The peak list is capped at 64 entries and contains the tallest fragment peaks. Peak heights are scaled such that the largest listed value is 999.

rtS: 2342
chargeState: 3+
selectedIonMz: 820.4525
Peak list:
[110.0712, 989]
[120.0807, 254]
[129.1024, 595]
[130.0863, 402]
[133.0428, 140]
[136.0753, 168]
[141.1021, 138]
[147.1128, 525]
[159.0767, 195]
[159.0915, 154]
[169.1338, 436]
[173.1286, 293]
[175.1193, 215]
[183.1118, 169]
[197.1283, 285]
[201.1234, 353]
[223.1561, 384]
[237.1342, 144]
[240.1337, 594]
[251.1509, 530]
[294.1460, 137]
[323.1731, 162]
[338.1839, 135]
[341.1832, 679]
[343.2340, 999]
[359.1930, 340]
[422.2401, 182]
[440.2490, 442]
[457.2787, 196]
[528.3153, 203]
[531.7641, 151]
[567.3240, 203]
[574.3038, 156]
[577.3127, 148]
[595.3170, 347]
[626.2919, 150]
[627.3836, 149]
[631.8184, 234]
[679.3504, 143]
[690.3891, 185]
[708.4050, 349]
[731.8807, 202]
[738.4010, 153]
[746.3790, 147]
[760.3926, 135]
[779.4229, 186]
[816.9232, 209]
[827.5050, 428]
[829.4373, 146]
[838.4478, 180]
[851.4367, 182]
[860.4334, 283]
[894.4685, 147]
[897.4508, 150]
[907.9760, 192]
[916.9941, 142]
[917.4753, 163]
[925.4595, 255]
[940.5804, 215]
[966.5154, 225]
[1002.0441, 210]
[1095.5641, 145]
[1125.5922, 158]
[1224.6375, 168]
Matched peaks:
- 147.1128: y1+ +K
- 343.2340: y3+ +PV
- 457.2787: y4+ +N
- 528.3153: y5+ +A
- 627.3836: y6+ +V
- 827.5050: y8+ +SL
- 940.5804: y9+ +L
- 159.0767: b2+ +GT
- 359.1930: b4+ +VT
- 595.3170: b6+ +VH
- 708.4050: b7+ +L
- 894.4685: b8+ +W
- 1224.6375: b11+ +KDS
- 760.3926: b14++ +TGH
- 816.9232: b15++ +L
- 860.4334: b16++ +S
- 916.9941: b17++ +L
- 966.5154: b18++ +V
- 1002.0441: b19++ +A
- 129.1024: y1-H2O+
- 130.0863: y1-NH3+
- 240.1337: b3-H2O+
- 341.1832: b4-H2O+
- 440.2490: b5-H2O+
- 577.3127: b6-H2O+
- 690.3891: b7-H2O+
- 851.4367: b16-H2O++
- 907.9760: b17-H2O++
- 567.3240: a6+
- 169.1338: int(PV-CO)
- 173.1286: int(TV-CO)
- 183.1118: int(TV-H2O)
- 197.1283: int(PV)
- 201.1234: int(TV)
- 223.1561: int(HL-CO)
- 237.1342: int(VH)
- 251.1509: int(HL)
- 338.1839: int(TVH)
- 110.0712: Imm-H
- 159.0915: Imm-W
Possible sequences:
  GTVTVHLWKDSTGHLSLVANPVK: 99%
Theoretical neutral mass: 2458.3332 Da | Mass error: +1.0 ppm | Matched intensity: 76% | Bonds covered: 14 of 22 | Measured neutral mass: 2458.336 Da | Order taken from the database: G1-T2, V3-T4, V5-H6, K9-S11, T12-H14, P21-V22

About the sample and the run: Fragmentation method: HCD. Origin: chemical peptide synthesis.